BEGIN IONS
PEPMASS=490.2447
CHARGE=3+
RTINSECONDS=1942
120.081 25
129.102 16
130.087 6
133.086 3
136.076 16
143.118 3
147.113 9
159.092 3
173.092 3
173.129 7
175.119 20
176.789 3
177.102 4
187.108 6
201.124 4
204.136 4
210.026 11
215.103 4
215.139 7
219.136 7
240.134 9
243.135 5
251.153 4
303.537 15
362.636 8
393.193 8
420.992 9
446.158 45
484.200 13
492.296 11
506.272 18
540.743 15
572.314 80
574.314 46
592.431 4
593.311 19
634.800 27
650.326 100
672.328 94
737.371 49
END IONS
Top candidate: TVREEGFGSLW[+31.9898]R 90%
Matched intensity: 44%
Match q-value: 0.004
Protein: ADP,ATP carrier protein (ABT, P27080)
Residues: 62-73
Taxon: Chlamydomonas reinhardtii
Neutral mass: 1467.712 Da
Order not shown by the fragments: T1-V2, R3-G6
Peaks accounted for: imm F (120.081), imm W (159.092), a2 (173.129), y1 (175.119), b2 (201.124), y2 (393.193), y3 (506.272), y4 (593.311), y10 2+ (634.800), y5 (650.326), b6 (672.328)

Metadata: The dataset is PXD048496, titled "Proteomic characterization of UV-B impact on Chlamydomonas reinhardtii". The sample is from Chlamydomonas reinhardtii. Experimental condition: material: cells, membrane-enriched pellet; treatment: control (UV-B blocked); time: 16 h; medium: High Salt Medium. Proteins were proteolysed with trypsin. Which instrument? Q Exactive HF.